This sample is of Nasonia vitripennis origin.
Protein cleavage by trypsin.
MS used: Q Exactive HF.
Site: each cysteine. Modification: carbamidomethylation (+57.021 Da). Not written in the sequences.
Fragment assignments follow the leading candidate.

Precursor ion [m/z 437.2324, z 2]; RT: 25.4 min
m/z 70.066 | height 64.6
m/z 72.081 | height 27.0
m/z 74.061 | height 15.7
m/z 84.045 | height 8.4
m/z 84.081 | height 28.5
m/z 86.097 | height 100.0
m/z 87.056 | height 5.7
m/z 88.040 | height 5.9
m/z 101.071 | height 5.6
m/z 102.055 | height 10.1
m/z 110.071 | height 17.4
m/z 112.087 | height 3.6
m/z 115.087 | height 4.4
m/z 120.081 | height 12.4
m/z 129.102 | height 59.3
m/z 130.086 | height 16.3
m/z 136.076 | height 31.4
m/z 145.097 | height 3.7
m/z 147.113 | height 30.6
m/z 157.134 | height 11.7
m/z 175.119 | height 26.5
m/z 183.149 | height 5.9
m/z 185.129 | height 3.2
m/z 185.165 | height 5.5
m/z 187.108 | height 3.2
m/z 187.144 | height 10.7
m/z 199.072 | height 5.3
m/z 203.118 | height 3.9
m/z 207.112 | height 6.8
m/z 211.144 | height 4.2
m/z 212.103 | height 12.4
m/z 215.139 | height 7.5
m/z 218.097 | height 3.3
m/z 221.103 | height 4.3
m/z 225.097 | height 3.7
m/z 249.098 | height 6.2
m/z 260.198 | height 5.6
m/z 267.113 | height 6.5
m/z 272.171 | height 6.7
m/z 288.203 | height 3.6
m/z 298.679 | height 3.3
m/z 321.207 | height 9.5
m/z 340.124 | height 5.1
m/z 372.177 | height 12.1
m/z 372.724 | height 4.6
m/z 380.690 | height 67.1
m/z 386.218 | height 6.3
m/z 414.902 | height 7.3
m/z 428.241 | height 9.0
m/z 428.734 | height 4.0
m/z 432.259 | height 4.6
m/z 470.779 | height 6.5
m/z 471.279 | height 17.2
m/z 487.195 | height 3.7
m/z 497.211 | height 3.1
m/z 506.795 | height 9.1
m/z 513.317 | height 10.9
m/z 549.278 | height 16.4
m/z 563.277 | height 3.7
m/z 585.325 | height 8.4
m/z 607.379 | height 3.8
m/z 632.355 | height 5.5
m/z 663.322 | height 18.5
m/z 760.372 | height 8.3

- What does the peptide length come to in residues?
  Peptide length = 7 residues.

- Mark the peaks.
  175.12	y1 +R
272.17	y2 +P
386.22	y3 +N
549.28	y4 +Y
663.32	y5 +N
760.37	y6 +P
380.69	y6++
211.14	b2 +IP
372.18	y6-NH3++
183.15	a2
212.10	internal PN
70.07	imm. P
86.10	imm. L/I
87.06	imm. N
112.09	imm. R-NH3
136.08	imm. Y

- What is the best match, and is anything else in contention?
  IPNYNPR (prob. 0.99)

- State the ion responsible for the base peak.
  The peak at m/z 86.097 comes from imm. L/I, that is, the immonium ion of leucine or isoleucine.

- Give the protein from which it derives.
  DNA topoisomerase 2 (A0A7M7QZ82), residues 887 to 893; the same sequence is also encoded elsewhere (other genes: 3).

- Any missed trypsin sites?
  Zero missed sites.

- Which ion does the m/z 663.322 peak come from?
  At m/z 663.322: y5, corresponding to the last 5 residues (NYNPR), charge 1+.